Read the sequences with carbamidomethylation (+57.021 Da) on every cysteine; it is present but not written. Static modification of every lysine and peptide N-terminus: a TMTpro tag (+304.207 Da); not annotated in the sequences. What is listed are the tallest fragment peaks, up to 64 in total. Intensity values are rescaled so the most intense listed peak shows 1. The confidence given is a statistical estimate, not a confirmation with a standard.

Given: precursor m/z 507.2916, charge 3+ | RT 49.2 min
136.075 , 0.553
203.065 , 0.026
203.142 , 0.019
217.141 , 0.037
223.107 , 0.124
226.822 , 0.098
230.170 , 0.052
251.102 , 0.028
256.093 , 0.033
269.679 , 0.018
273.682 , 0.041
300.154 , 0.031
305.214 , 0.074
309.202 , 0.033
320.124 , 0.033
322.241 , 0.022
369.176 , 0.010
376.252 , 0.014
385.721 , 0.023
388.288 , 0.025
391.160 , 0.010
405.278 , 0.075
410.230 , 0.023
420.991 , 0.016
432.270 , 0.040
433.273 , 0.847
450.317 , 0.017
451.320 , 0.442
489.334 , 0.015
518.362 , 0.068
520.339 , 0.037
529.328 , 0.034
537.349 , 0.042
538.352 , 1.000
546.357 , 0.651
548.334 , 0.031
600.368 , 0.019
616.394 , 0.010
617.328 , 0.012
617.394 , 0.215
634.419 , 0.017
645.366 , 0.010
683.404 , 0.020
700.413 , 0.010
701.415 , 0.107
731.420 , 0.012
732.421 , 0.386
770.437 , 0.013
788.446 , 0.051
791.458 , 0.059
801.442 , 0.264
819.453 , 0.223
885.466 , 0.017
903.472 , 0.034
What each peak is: 451.320: y1 +K | 538.352: y2 +S | 269.679: y2++ | 701.415: y3 +Y | 788.446: y4 +S | 903.472: y5 +D | 433.273: b1 +Q | 546.357: b2 +L | 617.394: b3 +A | 732.421: b4 +D | 819.453: b5 +S | 520.339: y2-H2O | 683.404: y3-H2O | 770.437: y4-H2O | 385.721: y4-H2O++ | 885.466: y5-H2O | 529.328: b2-NH3 | 600.368: b3-NH3 | 801.442: b5-H2O | 405.278: a1 | 518.362: a2 | 791.458: a5 | 203.065: internal-DS | 223.107: internal-SY-CO | 251.102: internal-SY | 300.154: internal-LAD | 136.075: immonium Y | 305.214: tag ion
ID: QLADSYSK
Estimated probability: 99%
Modified residues: only the fixed ones
Formula: C55[13C]14H112N12[15N]4O21
Monoisotopic mass: 1518.8539 Da
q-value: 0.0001

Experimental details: Cleavage enzyme: trypsin. Spectrometer: Orbitrap Fusion Lumos.